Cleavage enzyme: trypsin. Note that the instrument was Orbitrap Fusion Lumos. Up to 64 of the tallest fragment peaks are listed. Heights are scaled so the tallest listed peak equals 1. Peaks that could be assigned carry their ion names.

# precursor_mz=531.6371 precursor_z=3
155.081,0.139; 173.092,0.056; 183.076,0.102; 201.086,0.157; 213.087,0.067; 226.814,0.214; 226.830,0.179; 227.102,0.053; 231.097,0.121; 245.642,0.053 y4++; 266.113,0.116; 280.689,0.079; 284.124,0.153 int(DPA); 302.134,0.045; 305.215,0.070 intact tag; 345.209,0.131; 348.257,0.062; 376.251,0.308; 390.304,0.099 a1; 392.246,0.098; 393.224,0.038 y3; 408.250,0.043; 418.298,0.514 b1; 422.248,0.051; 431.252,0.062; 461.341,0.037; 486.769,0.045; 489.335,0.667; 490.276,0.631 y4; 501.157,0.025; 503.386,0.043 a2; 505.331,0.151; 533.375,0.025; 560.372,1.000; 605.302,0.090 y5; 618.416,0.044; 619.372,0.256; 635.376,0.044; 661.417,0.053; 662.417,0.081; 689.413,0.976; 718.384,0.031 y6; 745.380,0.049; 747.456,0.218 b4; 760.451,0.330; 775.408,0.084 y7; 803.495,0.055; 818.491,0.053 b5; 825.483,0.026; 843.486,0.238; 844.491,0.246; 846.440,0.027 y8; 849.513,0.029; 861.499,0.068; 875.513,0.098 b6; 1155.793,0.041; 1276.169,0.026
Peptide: [+304.2071]-LITDAGIDPAFR, almost certain
Monoisotopic mass: 1591.8894 Da
Precursor mass error: +0.0 ppm
Explained intensity: 25%
Bond coverage: 7 of 11
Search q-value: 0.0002
Observed mass: 1591.889 Da
Order not fixed by the main ion series: I2-D4, A10-R12